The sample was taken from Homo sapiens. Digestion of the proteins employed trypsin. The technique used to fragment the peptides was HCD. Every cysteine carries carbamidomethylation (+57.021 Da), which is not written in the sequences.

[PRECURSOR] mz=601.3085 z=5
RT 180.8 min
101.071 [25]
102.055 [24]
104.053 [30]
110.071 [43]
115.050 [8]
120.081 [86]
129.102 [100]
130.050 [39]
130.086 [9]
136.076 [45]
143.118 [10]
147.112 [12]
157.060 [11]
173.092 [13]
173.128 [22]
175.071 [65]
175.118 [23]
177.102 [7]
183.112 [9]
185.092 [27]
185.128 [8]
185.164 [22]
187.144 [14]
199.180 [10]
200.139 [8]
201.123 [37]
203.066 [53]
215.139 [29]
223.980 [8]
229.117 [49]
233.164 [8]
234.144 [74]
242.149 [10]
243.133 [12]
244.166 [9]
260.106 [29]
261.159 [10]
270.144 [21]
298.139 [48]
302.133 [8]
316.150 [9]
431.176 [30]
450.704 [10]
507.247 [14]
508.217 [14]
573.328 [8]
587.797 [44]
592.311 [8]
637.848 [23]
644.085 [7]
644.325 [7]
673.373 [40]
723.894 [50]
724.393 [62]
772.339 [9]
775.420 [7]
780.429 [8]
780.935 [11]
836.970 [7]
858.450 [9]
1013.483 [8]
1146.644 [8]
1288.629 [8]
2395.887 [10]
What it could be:
1. DSLDPSFTHAMQLLTAEIEKIQKGDSK (probable)
Chemical formula: C130H212N34O45S
Theoretical neutral mass: 3001.5067 Da
Bonds covered: 11 of 26
Neutral mass: 3001.506 Da
Peak annotations:
y1	147.112
y2	234.144
y10(2+)	573.328
y11(2+)	637.848
y12(2+)	673.373
y13(2+)	723.894
y14(2+)	780.429
y15(2+)	836.970
b2	203.066
b3	316.150
b4	431.176
y1-18	129.102
y1-17	130.086
b3-18	298.139
a2	175.071
internal TA	173.092
internal SL-28	173.128
internal SL-18	183.112
internal PS	185.092
internal LT-28	187.144
internal SL	201.123
internal LT	215.139
internal LD	229.117
internal QL	242.149
internal EI	243.133
internal MQ	260.106
internal TAE	302.133
imm Q	101.071
imm E	102.055
imm M	104.053
imm H	110.071
imm F	120.081
y13(2+) M+1	724.393
y14(2+) M+1	780.935